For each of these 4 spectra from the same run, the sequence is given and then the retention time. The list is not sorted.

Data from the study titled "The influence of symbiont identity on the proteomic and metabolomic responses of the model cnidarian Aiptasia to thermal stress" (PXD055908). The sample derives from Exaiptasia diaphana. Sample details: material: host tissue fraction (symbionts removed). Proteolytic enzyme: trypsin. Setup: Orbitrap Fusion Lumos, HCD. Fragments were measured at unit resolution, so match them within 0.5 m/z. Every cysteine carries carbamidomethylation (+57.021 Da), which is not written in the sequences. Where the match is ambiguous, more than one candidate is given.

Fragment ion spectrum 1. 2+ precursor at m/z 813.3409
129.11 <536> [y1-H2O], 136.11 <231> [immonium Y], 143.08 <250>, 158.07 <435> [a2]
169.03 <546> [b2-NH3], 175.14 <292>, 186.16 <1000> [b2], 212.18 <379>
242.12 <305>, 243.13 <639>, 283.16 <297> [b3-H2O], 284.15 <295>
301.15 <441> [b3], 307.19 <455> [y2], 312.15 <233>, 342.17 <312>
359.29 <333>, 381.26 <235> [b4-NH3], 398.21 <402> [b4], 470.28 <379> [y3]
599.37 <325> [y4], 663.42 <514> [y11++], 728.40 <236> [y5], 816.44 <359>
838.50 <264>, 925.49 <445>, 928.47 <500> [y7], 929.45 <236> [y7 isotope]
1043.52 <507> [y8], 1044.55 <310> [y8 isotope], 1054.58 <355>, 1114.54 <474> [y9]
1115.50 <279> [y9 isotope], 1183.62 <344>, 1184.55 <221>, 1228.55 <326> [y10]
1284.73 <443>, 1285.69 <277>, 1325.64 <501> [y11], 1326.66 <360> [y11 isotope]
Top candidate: NADPNADISEEYCK
ID confidence: high
Could also be: n/a
Recorded at 27.9 min

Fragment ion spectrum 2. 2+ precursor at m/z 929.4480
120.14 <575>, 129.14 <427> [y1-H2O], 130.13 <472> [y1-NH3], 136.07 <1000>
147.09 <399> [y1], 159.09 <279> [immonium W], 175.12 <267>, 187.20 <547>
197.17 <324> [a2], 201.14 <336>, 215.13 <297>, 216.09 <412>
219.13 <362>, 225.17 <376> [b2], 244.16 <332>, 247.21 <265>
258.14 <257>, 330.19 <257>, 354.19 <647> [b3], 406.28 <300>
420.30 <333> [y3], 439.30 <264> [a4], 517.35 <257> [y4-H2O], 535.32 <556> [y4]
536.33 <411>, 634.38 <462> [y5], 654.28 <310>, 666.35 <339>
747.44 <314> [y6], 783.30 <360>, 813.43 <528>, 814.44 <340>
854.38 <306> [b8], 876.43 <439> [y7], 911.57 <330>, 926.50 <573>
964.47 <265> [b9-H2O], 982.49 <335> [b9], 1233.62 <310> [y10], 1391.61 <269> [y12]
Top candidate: (pyro)-QLELSADNQEIVDSWK
ID confidence: high
Could also be: n/a
Recorded at 70.5 min

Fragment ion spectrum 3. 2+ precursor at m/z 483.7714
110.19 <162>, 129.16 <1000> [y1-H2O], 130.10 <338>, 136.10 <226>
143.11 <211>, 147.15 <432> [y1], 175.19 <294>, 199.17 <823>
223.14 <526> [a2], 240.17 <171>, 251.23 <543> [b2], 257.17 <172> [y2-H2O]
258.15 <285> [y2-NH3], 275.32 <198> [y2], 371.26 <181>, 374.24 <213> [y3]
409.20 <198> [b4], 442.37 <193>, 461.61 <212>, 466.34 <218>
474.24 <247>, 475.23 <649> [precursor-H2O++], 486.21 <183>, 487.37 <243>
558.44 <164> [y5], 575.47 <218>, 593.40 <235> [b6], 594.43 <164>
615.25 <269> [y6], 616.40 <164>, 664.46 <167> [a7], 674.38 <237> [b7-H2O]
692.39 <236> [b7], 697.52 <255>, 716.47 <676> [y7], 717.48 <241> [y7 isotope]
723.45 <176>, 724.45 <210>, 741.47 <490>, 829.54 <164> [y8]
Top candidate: HLTGPSVQK
ID confidence: high
Could also be: n/a
Recorded at 12.2 min

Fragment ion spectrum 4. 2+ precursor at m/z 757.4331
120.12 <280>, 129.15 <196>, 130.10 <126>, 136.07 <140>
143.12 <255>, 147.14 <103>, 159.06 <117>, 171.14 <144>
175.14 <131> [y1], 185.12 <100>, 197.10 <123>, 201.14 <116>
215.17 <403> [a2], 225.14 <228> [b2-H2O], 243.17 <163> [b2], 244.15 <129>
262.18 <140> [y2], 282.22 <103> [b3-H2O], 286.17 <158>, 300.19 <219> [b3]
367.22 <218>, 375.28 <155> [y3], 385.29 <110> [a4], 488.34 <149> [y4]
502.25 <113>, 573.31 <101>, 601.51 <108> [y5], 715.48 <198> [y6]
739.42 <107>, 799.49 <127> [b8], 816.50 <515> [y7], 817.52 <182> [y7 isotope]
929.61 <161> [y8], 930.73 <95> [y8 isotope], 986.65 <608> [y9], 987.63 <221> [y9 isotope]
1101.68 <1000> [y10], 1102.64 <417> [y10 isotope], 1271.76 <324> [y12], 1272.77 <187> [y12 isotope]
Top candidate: ELGIDGLTNLLLSR
ID confidence: high
Could also be: n/a
Recorded at 76.7 min